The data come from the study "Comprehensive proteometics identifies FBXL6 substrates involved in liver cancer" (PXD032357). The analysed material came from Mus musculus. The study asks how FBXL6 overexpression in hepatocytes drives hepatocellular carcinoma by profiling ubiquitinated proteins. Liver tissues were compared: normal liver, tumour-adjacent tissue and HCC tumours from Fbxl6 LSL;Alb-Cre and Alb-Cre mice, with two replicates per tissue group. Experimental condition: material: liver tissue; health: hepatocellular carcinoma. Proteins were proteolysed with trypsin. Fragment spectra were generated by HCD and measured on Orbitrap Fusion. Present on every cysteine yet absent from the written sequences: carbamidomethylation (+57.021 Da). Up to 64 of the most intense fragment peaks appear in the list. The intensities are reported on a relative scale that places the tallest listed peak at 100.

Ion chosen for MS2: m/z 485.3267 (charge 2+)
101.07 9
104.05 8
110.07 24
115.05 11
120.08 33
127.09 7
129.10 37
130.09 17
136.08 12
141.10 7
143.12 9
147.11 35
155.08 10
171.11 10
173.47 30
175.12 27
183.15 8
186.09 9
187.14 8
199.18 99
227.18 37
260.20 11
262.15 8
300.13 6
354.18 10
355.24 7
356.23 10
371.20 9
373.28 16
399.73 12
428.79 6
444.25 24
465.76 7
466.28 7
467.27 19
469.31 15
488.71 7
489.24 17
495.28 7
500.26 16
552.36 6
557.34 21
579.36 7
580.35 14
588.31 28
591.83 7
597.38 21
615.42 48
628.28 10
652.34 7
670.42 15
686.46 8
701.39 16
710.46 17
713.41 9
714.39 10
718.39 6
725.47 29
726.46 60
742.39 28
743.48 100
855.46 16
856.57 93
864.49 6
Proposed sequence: ILQK[+114.0429]LIK
Estimated confidence: doubtful, 35%
Not ruled out: LLQK[+114.0429]LLK, doubtful, 30%; ILQK[+114.0429]LLK, doubtful, 30%
Marked peaks, assuming the first:
mz,ion
147.11,y1+
260.20,y2+
373.28,y3+
615.42,y4+
743.48,y5+
856.57,y6+
428.79,y6++
227.18,b2+
355.24,b3+
597.38,b4+
710.46,b5+
129.10,y1-H2O+
130.09,y1-NH3+
726.46,y5-NH3+
579.36,b4-H2O+
580.35,b4-NH3+
199.18,a2+
356.23,int. K[+114.0429]L
371.20,int. QK[+114.0429]
469.31,int. K[+114.0429]LI
101.07,imm Q